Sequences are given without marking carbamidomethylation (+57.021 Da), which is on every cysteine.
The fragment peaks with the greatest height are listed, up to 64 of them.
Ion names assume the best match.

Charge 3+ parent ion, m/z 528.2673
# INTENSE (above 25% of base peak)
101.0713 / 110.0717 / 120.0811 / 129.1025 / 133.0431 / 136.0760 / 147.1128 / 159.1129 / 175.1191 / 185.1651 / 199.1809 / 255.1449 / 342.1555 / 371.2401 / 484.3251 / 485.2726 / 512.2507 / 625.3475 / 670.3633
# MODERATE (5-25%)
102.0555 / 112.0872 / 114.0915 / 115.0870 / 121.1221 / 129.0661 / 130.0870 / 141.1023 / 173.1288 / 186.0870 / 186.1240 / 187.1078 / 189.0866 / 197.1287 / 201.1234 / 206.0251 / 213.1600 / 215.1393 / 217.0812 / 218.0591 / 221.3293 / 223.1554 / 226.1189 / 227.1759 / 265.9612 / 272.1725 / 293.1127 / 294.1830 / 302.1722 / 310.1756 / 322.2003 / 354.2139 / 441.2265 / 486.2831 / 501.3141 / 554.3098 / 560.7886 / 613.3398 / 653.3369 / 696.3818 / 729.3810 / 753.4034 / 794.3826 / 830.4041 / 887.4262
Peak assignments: 175.1191 = y1 +R, 371.2401 = y3 +PV, 186.1240 = y3++, 613.3398 = y5 +QN, 670.3633 = y6 +G, 830.4041 = y7 +C, 887.4262 = y8 +G, 342.1555 = b3 +FGH, 441.2265 = b4 +V, 554.3098 = b5 +L, 625.3475 = b6 +A, 696.3818 = b7 +A, 753.4034 = b8 +G, 354.2139 = y3-NH3, 653.3369 = y6-NH3, 101.0713 = immonium Q, 110.0717 = immonium H, 112.0872 = immonium R-NH3, 120.0811 = immonium F, 133.0431 = immonium C(cam)
Possible peptides:
1. FGHVLAAGCGQNPVR: firm, 99%
Monoisotopic mass: 1581.7834 Da
Error: -2.1 ppm
Matched intensity: 41%
Backbone bonds with an ion: 10 of 14
Protein match: Acetyl-CoA acetyltransferase, cytosolic (ACAT2, Q9BWD1)
Species: Homo sapiens
Measured neutral mass: 1581.780 Da
Residues whose order the peaks leave open: F1-H3, Q11-N12, P13-V14

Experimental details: The sample was taken from Homo sapiens. Recorded for this sample: material: liver tissue; method: LC-MS/MS, Q Exactive HF. Fragmentation method: HCD.